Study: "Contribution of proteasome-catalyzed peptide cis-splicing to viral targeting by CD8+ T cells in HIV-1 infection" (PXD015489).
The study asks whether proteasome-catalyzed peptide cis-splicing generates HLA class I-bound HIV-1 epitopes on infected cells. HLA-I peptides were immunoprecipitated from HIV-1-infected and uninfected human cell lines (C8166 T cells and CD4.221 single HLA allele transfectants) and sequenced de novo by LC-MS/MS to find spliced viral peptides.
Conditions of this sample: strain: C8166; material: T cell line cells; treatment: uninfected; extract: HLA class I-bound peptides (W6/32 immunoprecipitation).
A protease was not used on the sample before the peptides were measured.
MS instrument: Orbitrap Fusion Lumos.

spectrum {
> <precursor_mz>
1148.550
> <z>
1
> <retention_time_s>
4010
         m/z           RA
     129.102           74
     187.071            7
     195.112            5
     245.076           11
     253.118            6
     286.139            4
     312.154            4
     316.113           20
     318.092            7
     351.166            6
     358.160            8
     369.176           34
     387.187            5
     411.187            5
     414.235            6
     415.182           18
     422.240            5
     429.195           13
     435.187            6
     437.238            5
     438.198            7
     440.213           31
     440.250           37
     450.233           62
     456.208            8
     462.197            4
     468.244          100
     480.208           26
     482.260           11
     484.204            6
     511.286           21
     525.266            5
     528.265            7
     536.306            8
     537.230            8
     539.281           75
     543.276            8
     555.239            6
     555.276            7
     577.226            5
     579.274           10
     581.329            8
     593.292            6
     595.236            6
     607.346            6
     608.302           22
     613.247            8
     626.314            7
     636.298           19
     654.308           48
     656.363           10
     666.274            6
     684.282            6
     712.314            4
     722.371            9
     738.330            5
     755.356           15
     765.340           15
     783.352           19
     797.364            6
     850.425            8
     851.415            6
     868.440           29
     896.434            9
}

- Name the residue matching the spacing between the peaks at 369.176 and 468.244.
  The residue matching the gap of 99.068 is valine (V), residue mass 99.068.

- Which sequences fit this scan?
  (-17.03)-QEKVADEISF - 99%

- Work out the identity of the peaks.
  253.118 = y2; 286.139 = int(VAD); 316.113 = int(ADE); 358.160 = int(DEI); 369.176 = b3; 414.235 = int(KVAD); 415.182 = int(VADE); 429.195 = int(ADEI); 440.250 = a4; 468.244 = b4; 511.286 = a5; 539.281 = b5; 626.314 = a6; 636.298 = b6-H2O; 654.308 = b6; 755.356 = a7; 765.340 = b7-H2O; 783.352 = b7; 868.440 = a8; 896.434 = b8

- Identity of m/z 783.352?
  Peak m/z 783.352 -> b7: the first 7 residues (QEKVADE), charge 1+.